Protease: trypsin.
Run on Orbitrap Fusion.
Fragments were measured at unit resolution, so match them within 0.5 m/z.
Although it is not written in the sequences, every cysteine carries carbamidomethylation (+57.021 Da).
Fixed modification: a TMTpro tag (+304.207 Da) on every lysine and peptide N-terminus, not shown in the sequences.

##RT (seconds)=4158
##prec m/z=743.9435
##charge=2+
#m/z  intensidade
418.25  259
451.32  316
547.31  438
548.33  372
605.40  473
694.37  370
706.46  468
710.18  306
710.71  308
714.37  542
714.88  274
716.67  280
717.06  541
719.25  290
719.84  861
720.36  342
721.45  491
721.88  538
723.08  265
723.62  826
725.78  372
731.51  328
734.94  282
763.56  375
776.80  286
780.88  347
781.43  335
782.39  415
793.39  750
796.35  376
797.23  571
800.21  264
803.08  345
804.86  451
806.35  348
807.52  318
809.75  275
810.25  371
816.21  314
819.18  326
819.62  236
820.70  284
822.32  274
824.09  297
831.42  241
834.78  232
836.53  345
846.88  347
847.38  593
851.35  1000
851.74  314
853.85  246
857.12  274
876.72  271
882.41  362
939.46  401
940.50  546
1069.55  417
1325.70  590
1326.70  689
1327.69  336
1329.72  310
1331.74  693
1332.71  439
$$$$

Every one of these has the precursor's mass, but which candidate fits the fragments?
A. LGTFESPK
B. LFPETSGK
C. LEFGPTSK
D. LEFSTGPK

Choice D (LEFSTGPK).

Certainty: high
What each peak is: 418.25: b1+, 451.32: y1+, 547.31: b2+, 605.40: y3+, 694.37: b3+, 706.46: y4+, 734.94: precursor-H2O++, 781.43: b4+, 793.39: y5+, 882.41: b5+, 939.46: b6+, 940.50: y6+, 1069.55: y7+